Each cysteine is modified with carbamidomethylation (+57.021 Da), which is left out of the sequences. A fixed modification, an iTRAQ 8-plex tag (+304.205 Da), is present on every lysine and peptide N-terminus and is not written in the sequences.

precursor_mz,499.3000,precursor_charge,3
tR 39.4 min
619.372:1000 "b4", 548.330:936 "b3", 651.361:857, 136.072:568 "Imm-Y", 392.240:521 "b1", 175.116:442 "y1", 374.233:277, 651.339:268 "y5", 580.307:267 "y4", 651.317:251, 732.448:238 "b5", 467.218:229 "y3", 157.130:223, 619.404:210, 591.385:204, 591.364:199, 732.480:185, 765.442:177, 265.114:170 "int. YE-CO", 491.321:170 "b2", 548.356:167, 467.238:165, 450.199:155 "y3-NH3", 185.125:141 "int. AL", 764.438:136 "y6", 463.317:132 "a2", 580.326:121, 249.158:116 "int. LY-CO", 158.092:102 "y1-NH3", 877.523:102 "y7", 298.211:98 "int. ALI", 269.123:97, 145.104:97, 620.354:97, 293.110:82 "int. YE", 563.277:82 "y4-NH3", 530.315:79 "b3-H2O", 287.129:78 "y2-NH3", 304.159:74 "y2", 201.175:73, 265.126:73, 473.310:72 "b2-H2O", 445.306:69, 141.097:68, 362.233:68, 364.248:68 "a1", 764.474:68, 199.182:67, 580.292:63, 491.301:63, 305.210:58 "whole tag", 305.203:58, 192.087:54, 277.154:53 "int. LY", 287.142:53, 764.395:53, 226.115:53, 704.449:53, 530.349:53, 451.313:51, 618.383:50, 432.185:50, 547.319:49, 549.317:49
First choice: SVGALIALYER
ID confidence: high
Modified residues: only the fixed ones; Chemical formula: C61[13C]7H114N17[15N]O19; Calculated monoisotopic mass: 1494.8713 Da; Error: +4.6 ppm; Bond coverage: 10 of 10; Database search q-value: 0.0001; Observed mass: 1494.878 Da

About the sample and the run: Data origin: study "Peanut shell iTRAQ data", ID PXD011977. Sample species: Arachis hypogaea. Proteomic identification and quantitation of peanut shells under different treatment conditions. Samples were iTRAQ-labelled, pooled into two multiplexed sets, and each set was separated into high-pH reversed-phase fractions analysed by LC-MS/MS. Conditions of this sample: run type: fraction series; material: shell; extract: high-pH reversed-phase peptide fraction; itraq channels: mixed treatment conditions. Digestion enzyme: trypsin. Recorded on TripleTOF 5600.